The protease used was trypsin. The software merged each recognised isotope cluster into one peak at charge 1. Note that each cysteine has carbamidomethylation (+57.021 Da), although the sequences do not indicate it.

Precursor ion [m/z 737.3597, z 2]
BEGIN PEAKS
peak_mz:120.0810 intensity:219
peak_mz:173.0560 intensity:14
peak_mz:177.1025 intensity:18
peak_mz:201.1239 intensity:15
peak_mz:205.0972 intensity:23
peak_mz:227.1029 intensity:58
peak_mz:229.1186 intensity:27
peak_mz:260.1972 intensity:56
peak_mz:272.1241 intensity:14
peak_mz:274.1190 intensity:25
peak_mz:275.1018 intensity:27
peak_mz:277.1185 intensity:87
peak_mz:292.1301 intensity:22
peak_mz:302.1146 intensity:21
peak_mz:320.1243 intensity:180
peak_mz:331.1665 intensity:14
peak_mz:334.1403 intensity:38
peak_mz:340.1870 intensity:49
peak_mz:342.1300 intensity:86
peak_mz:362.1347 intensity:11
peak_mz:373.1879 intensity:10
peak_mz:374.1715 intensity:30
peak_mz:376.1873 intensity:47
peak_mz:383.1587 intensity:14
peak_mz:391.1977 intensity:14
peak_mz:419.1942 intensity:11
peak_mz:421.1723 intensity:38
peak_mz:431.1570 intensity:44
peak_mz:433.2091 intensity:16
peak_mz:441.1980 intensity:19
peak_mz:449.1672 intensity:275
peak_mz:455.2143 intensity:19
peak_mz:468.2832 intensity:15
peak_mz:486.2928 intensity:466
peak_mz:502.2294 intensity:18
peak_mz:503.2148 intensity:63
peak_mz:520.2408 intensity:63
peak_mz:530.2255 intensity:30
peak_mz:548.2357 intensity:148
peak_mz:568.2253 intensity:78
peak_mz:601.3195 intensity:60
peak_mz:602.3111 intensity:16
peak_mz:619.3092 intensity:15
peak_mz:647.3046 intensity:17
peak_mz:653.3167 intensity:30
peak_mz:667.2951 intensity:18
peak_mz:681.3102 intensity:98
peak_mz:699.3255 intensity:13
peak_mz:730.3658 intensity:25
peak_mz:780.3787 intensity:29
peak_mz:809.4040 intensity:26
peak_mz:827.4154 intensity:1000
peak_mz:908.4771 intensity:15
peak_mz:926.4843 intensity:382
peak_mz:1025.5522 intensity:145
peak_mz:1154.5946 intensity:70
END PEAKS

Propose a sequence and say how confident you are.
DGFEVVPEDPELK
Chance of being right: 0.99

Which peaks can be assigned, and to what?
827.42 is y7+ | 486.29 is y4+ | 926.48 is y8+ | 449.17 is b4+ | 120.08 is imm(F) | 320.12 is b3+ | 548.24 is b5+ | 1025.55 is y9+ | 681.31 is internal-PEDPEL | 277.12 is internal-FE | 342.13 is internal-PED | 568.23 is internal-PEDPE | 1154.59 is y10+ | 520.24 is a5+ | 601.32 is y5+ | 227.10 is internal-PE | 260.20 is y2+ | 340.19 is internal-PEL | 376.19 is internal-FEV | 431.16 is b4-H2O+ | 421.17 is a4+ | 334.14 is internal-GFE | 530.23 is b5-H2O+ | 229.12 is internal-EV | 809.40 is y7-H2O+ | 730.37 is y6+ | 205.10 is internal-GF | 292.13 is a3+ | 302.11 is b3-H2O+ | 441.20 is internal-VPED | 455.21 is internal-DPEL | 177.10 is internal-GF-CO | 647.30 is b6+ | 433.21 is internal-GFEV | 201.12 is internal-EV-CO | 908.48 is y8-H2O+ | 468.28 is y4-H2O+ | 619.31 is a6+ | 173.06 is b2+

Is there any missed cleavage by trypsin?
None.

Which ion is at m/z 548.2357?
m/z: 548.2357 | Ion: b5+ | Description: the first 5 residues (DGFEV), charge 1+

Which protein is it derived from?
Putative rRNA methyltransferase (LOC113506023, A0A7E5WV27, Trichoplusia ni), residues 628 to 640.